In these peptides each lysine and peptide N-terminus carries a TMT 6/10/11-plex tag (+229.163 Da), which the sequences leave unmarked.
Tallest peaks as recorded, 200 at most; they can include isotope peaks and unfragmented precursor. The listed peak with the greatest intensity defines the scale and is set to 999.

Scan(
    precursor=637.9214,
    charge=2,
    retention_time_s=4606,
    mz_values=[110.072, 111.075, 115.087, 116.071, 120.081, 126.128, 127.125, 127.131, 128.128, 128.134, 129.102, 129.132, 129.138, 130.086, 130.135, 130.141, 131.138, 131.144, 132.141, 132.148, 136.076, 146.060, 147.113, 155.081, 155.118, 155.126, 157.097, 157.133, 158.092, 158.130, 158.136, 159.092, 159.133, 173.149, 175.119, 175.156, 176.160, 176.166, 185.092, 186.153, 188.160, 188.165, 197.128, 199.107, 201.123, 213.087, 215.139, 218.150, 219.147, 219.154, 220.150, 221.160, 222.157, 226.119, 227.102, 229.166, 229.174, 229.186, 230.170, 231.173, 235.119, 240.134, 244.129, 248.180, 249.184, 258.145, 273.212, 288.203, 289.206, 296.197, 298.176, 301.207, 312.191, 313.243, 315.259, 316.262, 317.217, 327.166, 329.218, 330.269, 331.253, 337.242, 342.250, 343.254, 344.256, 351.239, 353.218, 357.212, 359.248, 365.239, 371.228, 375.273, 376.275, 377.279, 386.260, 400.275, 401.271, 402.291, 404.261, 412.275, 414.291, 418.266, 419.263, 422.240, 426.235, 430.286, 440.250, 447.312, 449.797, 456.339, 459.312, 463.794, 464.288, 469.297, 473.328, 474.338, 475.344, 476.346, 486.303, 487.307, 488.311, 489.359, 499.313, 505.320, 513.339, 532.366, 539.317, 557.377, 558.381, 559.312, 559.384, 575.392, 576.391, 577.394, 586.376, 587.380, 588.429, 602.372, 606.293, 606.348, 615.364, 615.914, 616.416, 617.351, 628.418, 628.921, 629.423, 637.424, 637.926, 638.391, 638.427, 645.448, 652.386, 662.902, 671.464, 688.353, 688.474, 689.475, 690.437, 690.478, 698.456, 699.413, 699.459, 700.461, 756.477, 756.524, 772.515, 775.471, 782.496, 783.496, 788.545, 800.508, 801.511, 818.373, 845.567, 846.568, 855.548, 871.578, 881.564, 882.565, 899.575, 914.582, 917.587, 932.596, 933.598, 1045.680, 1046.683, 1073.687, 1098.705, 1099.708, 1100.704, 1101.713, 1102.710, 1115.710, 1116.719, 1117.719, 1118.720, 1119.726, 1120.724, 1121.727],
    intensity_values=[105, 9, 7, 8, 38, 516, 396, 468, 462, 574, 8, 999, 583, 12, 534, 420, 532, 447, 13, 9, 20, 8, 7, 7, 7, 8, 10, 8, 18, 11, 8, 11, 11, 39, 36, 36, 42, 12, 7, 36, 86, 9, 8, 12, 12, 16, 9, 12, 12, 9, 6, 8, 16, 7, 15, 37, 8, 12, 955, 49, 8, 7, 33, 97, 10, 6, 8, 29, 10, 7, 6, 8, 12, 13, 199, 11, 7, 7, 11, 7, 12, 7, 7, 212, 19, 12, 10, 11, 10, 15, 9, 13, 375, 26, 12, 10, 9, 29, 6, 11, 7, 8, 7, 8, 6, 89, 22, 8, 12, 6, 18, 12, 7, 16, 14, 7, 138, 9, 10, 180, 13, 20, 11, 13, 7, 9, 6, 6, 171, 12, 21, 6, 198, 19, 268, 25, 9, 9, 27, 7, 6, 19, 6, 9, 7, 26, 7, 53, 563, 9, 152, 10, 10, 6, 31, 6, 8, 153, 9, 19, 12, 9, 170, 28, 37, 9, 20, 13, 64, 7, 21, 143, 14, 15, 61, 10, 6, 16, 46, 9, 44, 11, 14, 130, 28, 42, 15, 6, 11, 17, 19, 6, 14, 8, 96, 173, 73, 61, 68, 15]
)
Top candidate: LSGVLTVK [confident]
Modified residues: only the fixed ones
Theoretical neutral mass: 1273.8375 Da
Mass error: -7.3 ppm
Matched intensity: 83%
Protein match: Titin (TTN, A0A5F5PKC5)
Position in protein: 19097-19104
Observed mass: 1273.828 Da
Residues whose order the peaks leave open: none
What each peak is: 126.128 [tag reporter] | 127.125 [tag reporter] | 127.131 [tag reporter] | 128.128 [tag reporter] | 128.134 [tag reporter] | 129.102 [int GV-28] | 129.132 [tag reporter] | 129.138 [tag reporter] | 130.135 [tag reporter] | 130.141 [tag reporter] | 131.138 [tag reporter] | 131.144 [tag reporter] | 132.141 [tag reporter M+1] | 132.148 [tag reporter M+1] | 157.097 [int GV] | 197.128 [int LT-18] | 201.123 [int TV] | 215.139 [int LT] | 226.119 [int SGV-18] | 230.170 [cleaved tag] | 231.173 [cleaved tag M+1] | 244.129 [int SGV] | 315.259 [a1] | 316.262 [a1 M+1] | 343.254 [b1] | 344.256 [b1 M+1] | 357.212 [int SGVL] | 359.248 [y1-17] | 371.228 [int GVLT] | 376.275 [y1] | 377.279 [y1 M+1] | 386.260 [y5-17(2+)] | 402.291 [a2] | 412.275 [b2-18] | 430.286 [b2] | 459.312 [a3] | 469.297 [b3-18] | 475.344 [y2] | 476.346 [y2 M+1] | 487.307 [b3] | 488.311 [b3 M+1] | 558.381 [y3-18] | 559.384 [y3-18 M+1] | 576.391 [y3] | 577.394 [y3 M+1] | 586.376 [b4] | 587.380 [b4 M+1] | 628.921 [parent-18(2+)] | 629.423 [parent-18(2+) M+1] | 637.926 [parent(2+)] | 638.427 [parent(2+) M+1] | 671.464 [y4-18] | 689.475 [y4] | 690.478 [y4 M+1] | 699.459 [b5] | 700.461 [b5 M+1] | 772.515 [a6] | 782.496 [b6-18] | 783.496 [b6-18 M+1] | 788.545 [y5] | 800.508 [b6] | 801.511 [b6 M+1] | 845.567 [y6] | 846.568 [y6 M+1] | 871.578 [a7] | 881.564 [b7-18] | 882.565 [b7-18 M+1] | 899.575 [b7] | 914.582 [y7-18] | 932.596 [y7] | 933.598 [y7 M+1]

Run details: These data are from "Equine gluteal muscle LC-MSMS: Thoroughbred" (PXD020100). Organism: Equus caballus. The sample: strain: Thoroughbred; material: gluteus medius muscle; mixed groups: 5 RER-susceptible and 5 control horses in one TMT11 multiplex. Digested with trypsin. The mass spectrometer was Q Exactive HF.